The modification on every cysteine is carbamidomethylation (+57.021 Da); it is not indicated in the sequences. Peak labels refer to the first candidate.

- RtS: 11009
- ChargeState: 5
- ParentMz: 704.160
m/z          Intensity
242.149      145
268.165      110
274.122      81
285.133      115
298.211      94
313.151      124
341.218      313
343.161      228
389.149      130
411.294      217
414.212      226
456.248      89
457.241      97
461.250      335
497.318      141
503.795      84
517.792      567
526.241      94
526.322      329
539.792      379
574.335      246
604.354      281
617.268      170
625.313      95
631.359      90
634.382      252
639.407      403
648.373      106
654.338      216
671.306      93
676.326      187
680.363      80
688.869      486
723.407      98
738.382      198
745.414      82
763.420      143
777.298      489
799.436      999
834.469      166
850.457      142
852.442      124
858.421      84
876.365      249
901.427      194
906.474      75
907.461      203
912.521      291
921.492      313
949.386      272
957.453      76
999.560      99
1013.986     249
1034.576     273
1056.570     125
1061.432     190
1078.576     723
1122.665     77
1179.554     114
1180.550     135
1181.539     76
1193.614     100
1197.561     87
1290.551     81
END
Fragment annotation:
341.218,y3
497.318,y4
634.382,y5
763.420,y6
1078.576,y9
539.792,y9^2
1193.614,y10
901.427,y15^2
1013.986,y17^2
676.326,y17^3
654.338,b6
850.457,b8
921.492,b9
461.250,b9^2
1034.576,b10
517.792,b10^2
574.335,b11^2
631.359,b12^2
688.869,b13^2
745.414,b14^2
680.363,b13-17^2
268.165,internal APV
298.211,internal ALL
313.151,internal PQS
343.161,internal LND
456.248,internal LLND
526.241,internal PGYHA
Assignment: KPGYHAPVALLNDIPQSTEQYDPFAEHRPPK with an M+1 precursor, strong
PTMs: none | Share of listed intensity explained: 48% | Bonds covered: 15 of 30 | From protein: Splicing factor 3B subunit 1 (SF3B1, O75533) | Position in protein: 81-111 | Precursor neutral mass: 3515.764 Da (M+1 peak)

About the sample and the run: Sample species: Homo sapiens. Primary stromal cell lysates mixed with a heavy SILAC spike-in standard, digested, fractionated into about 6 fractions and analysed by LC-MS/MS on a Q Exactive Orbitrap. Sample details: material: eutopic endometrial stromal cells; method: SILAC spike-in standard, Q Exactive LC-MS/MS. Peptides were generated by digestion with trypsin. Fragmentation technique: HCD.